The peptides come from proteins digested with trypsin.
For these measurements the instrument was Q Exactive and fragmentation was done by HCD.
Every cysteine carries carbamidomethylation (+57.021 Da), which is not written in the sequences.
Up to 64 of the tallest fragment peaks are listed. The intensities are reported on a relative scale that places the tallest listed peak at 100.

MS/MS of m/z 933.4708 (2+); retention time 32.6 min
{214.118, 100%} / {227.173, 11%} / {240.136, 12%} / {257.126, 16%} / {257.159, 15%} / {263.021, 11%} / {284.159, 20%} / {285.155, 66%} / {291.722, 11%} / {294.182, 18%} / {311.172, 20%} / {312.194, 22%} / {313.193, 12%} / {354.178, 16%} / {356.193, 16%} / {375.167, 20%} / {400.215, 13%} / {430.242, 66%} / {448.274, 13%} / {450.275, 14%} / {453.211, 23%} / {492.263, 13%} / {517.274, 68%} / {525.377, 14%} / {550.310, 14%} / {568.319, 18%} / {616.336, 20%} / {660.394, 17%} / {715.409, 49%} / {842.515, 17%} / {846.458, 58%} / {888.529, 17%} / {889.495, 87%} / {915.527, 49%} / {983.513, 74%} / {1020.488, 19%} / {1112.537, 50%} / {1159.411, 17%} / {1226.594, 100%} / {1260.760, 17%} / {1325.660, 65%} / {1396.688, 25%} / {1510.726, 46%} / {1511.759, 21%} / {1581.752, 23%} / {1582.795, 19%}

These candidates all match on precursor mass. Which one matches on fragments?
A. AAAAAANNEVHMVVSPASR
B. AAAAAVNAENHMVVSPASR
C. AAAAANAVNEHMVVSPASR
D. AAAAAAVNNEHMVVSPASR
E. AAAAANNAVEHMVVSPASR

C, sequence AAAAANAVNEHMVVSPASR.

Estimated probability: 99%
Labelled peaks: 214.12 (b3), 257.13 (internal-AAN), 257.16 (a4), 284.16 (internal-VSP), 285.16 (b4), 356.19 (b5), 430.24 (y4), 453.21 (b6-NH3), 492.26 (y9++), 517.27 (y5), 616.34 (y6), 715.41 (y7), 846.46 (y8), 983.51 (y9), 1020.49 (b11), 1112.54 (y10), 1226.59 (y11), 1325.66 (y12), 1396.69 (y13), 1510.73 (y14), 1581.75 (y15)